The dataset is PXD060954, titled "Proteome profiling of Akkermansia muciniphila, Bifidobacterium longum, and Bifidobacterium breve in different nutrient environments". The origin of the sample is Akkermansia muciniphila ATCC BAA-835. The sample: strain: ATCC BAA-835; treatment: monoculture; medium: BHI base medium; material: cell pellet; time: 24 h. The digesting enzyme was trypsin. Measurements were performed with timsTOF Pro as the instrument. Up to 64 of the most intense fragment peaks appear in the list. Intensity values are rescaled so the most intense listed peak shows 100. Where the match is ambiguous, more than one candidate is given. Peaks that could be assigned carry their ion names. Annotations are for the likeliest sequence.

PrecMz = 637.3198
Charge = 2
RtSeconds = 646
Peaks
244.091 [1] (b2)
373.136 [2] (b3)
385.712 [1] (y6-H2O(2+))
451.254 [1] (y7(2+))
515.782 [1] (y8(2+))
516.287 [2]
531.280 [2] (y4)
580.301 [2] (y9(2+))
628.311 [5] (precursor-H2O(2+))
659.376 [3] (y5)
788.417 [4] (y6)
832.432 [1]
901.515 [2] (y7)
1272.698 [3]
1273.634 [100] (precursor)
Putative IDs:
  NEELEKELNR: 0.99
Modified residues: none
Molecular formula: C52H88N16O21
Monoisotopic mass: 1272.6310 Da
Precursor error: -4.7 ppm
Source protein: Uncharacterized protein (Amuc_1100, B2UR41)
Protein's organism: Akkermansia muciniphila
Termini: one end was not made by the enzyme
Order not fixed by the main ion series: E7-R10